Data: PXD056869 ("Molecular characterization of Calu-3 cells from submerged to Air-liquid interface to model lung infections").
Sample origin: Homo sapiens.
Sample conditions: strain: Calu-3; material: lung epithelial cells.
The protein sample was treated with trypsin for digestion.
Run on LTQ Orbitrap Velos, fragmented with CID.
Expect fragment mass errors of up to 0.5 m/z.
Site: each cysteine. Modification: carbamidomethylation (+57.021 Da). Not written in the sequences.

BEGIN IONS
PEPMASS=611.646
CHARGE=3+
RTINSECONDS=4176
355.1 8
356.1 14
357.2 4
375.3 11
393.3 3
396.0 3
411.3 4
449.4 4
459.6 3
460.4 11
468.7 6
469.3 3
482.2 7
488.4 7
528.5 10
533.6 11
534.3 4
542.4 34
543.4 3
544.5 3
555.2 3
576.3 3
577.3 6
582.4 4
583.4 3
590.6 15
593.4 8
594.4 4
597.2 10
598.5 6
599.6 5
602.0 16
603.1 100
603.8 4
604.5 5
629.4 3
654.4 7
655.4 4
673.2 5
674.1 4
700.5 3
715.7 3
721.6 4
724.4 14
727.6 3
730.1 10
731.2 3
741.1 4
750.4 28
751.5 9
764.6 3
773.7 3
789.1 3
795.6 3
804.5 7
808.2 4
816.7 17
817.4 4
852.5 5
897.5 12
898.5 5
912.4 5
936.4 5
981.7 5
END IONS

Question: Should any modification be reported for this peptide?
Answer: No reportable modification.

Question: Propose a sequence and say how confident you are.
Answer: {"THNPFGPGQFFDLSIR": 0.99}

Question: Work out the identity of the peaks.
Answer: 375.3 y3, 468.7 b9 2+, 488.4 y4, 590.6 y10 2+, 597.2 b5, 654.4 b6, 655.4 b6 13C, 730.1 b13 2+, 750.4 y6, 897.5 y7, 898.5 y7 13C, 936.4 b9

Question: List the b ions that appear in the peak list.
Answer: b5, b6, b9 and b13.